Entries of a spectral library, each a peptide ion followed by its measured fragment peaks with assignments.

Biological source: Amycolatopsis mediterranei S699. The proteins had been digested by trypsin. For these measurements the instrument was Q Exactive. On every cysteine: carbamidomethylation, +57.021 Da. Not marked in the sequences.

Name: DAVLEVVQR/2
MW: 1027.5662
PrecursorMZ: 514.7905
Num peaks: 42
72.081 93 imm(V)
74.060 2
84.045 2 imm(E-H2O)
86.097 22 imm(L/I)
88.039 2 a1
89.060 3
92.017 8
120.081 2
123.080 2
129.102 7
143.118 3
159.076 29 a2
160.042 3
171.149 3
175.119 20 y1
176.019 2
178.053 96
185.164 14 VL-CO internal
187.071 62 b2
210.025 14
213.159 9 VL internal
215.139 3 LE-CO internal
229.118 2 EV internal
241.117 3
243.133 10 LE internal
258.145 6 a3
286.139 34 b3
288.197 3
303.177 8 y2
342.203 4 VLE internal
385.220 3 y3-NH3
402.245 12 y3
501.314 25 y4
502.316 32
613.346 3
630.355 39 y5
631.358 61
743.440 33 y6
744.294 4
744.442 100
831.475 3
843.514 14
Est. probability: 99%

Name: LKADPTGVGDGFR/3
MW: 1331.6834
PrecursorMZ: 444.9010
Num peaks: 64
101.071 5
110.071 6
120.081 33 imm(F)
127.050 4
129.102 41
130.086 4
131.081 10 TG-CO internal
136.076 21
143.118 5
147.113 6
158.092 7 y1-NH3
159.076 6 TG internal
159.091 18
159.113 4
165.102 6
169.097 12
171.113 5
173.055 4 GD internal
175.119 31 y1
177.102 4
187.107 38
197.128 4
215.102 15
232.139 7
242.186 5 b2
274.187 8
276.134 5 y5++
284.124 5 ADP internal
290.676 7
304.674 6 b6-H2O++
315.166 5 KAD internal
331.141 4
333.184 5 b7-H2O++
359.028 6
379.208 64 y3
428.250 13 b4
435.750 12
461.210 11
485.274 8
494.233 12 y4
509.756 6
510.257 9
533.268 5
551.256 100 y5
574.294 13
595.314 5
596.320 9
598.282 5
615.379 11
646.363 5
647.361 11
650.327 7 y6
665.355 5 b7-H2O
683.370 32 b7
696.362 9
697.369 17
707.348 22 y7
726.413 8
743.434 4
859.426 6
860.433 12
931.466 8
1018.507 10
1019.508 14
Est. probability: 99%

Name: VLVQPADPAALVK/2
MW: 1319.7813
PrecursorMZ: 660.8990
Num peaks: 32
101.071 14 imm(Q)
117.102 4
147.112 4 y1
169.097 4 PA internal
178.053 77
185.164 45 a2
208.768 15
210.026 15
213.160 90 b2
213.183 5
228.133 31 VQ internal
284.122 6 PAD internal
303.691 4
312.227 16 b3
325.225 4
329.253 4
341.220 5 LVQ internal
349.150 4
353.219 5 PAAL internal
395.154 5
441.258 18 y9++
452.286 6 PAALV internal
496.280 17 y10-H2O++
523.252 6 PADPAA internal
598.390 54 y6
636.334 16
713.412 4 y7
735.402 5
881.508 100 y9
992.542 18 y10-NH3
1009.568 6 y10
1108.625 6 y11
Est. probability: 99%

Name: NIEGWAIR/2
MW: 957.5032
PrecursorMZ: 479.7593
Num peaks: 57
70.066 15
72.081 12
74.061 2
84.045 5 imm(E-H2O)
84.082 2
86.097 56 imm(L/I)
87.056 3 a1
88.040 19
102.055 5 imm(E)
110.072 8
120.081 2
129.103 4
136.075 2
141.067 3
141.102 7
143.117 3
147.112 2
155.118 11
157.134 2 AI-CO internal
159.077 2
159.092 5 imm(W)
171.113 2
175.119 16 y1
178.054 1
183.113 15
183.151 1
185.129 1 AI internal
197.129 2
200.139 100 a2
201.123 4
210.025 4
211.108 2 b2-NH3
228.135 17 b2
243.131 4 IE internal
271.176 3 y2-NH3
272.172 1
288.204 2 y2
323.119 2
342.212 2 y3-NH3
355.139 1
357.176 5 b3
359.239 9 y3
373.147 1
427.730 2
444.185 1 EGWA internal
462.735 2
526.309 1
527.311 1 y4-H2O
545.321 5 y4
595.349 4
602.341 43 y5
713.365 11 y6-H2O
731.383 78 y6
844.460 1 y7
854.454 13
855.446 5
950.216 1
Est. probability: 99%